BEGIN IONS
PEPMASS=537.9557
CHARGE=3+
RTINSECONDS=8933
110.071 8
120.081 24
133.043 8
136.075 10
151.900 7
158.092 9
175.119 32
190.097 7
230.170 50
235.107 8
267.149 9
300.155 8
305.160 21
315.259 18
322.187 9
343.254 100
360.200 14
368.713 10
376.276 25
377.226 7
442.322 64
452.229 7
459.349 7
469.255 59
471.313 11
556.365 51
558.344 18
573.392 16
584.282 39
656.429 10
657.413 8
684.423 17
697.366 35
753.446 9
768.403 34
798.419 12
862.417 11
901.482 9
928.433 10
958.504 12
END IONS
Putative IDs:
1) [TMT6plex]-LVNQC[Carbamidomethyl]ALDFFR (firm, 99%)
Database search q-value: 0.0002
Precursor neutral mass: 1610.845 Da
Order not fixed by the main ion series: none
Peak assignments:
immonium F: 120.081
immonium C(cam): 133.043
y1-NH3+: 158.092
y1+: 175.119
tag ion: 230.170
int(ALD): 300.155
y2-NH3+: 305.160
a1+: 315.259
y2+: 322.187
b1+: 343.254
b2+: 442.322
y3-NH3+: 452.229
y3+: 469.255
b3+: 556.365
y4+: 584.282
a4+: 656.429
b4+: 684.423
y5+: 697.366
y6+: 768.403
y7+: 928.433

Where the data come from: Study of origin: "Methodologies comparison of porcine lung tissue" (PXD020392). Source organism: Sus scrofa domesticus. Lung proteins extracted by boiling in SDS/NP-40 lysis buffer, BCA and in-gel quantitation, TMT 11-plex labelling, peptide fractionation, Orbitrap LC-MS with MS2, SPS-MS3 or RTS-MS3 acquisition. Experimental condition: material: lung tissue; tmt mix: control and hydrogen sulfide inhalation lung samples; fraction: fraction 4. Digestion enzyme: trypsin. Mass spectrometer: Orbitrap Fusion Lumos. Fragmentation method: HCD.